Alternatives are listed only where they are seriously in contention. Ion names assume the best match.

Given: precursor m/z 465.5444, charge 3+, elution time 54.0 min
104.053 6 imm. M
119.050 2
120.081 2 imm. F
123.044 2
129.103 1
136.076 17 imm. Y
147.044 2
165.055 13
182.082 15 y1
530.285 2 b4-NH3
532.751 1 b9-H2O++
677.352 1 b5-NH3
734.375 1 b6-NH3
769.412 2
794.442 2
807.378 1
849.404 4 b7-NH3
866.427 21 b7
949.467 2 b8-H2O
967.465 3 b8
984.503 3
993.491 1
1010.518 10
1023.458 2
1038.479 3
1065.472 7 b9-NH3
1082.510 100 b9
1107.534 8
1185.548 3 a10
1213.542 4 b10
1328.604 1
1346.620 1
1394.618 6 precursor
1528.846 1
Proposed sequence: RARYFGDTDMY
Posterior probability: 0.90
PTMs: none | Chemical formula: C61H87N17O19S | Bonds covered: 4 of 10 | Protein match: DnaJ homolog subfamily B member 12 (DNAJB12, Q9NXW2) | Organism: Homo sapiens | Precursor neutral mass: 1393.611 Da

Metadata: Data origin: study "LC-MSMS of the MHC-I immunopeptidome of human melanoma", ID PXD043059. In terms of species, the sample is from Homo sapiens. Experimental condition: extract: MHC class I immunoprecipitated peptides. Take into account that no protease digestion was applied to these peptides. The instrument used was orbitrap.